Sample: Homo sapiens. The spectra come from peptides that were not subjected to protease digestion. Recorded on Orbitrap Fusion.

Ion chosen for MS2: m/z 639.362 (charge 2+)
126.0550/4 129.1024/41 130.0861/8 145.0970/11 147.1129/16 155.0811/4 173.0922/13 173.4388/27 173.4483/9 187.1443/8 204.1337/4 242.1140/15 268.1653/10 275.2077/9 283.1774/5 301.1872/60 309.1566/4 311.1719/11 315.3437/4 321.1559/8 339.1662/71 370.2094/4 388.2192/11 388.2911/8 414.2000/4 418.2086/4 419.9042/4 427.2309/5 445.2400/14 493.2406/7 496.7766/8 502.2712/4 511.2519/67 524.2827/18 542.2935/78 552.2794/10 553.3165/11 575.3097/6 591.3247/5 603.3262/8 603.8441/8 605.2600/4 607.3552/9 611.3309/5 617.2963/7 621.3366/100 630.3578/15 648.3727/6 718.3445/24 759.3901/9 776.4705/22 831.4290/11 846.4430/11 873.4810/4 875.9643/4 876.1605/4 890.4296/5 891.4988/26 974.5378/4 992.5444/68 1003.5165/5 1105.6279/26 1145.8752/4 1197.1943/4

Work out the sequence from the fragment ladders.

At charge 2+, a precursor m/z of 639.362 gives a neutral mass of 1276.709 Da.

Reading the y ions from the C-terminus, with water plus a proton (19.018) as the start:
y1 147.1129: +128.0951 = K
y2 275.2077: +128.0948 = K
y3 388.2911: +113.0834 = L/I
y5 648.3727: +260.0816 = a mass that would fit E + M
y6 776.4705: +128.0978 = K
y7 891.4988: +115.0283 = D
y8 992.5444: +101.0456 = T
y9 1105.6279: +113.0835 = L/I
How far from the last y ion to MH+? 172.09 = a mass that would fit A + T

b ladder, starting at 1.007 for a proton, read from the N-terminus:
b2 173.0922: +172.0849 = a mass that would fit A + T
b ion 759.3901: +586.2979 = residues not identified by this step
b ion 890.4296: +131.0395 = M
b ion 1003.5165: +113.0869 = L/I
Interval from the last b ion to the full peptide (MH+ less H2O): 256.19 = maybe K + K

Across the two ladders, b 759.3901 to the complement of y 648.3727: 129.04 = E

These singly charged ions give only part of the sequence: <gap 172.0849>LTDKEMLKK. I and L are not distinguished.

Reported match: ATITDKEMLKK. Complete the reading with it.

AT weighs 172.085, for the gap of 172.0849.
The peptide's calculated mass is 1276.706 Da.

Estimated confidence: 99%
Fragment assignments:
ion	m/z
y1	147.1129
y2	275.2077
y3	388.2911
y5	648.3727
y6	776.4705
y7	891.4988
y8	992.5444
y8^2+	496.7766
y9	1105.6279
y9^2+	553.3165
y10^2+	603.8441
b2	173.0922
b7	759.3901
b8	890.4296
b9	1003.5165
y1-H2O	129.1024
y1-NH3	130.0861
y7-H2O	873.4810
y8-H2O	974.5378
b2-H2O	155.0811
b3-H2O	268.1653
a2	145.0970
int KEML	502.2712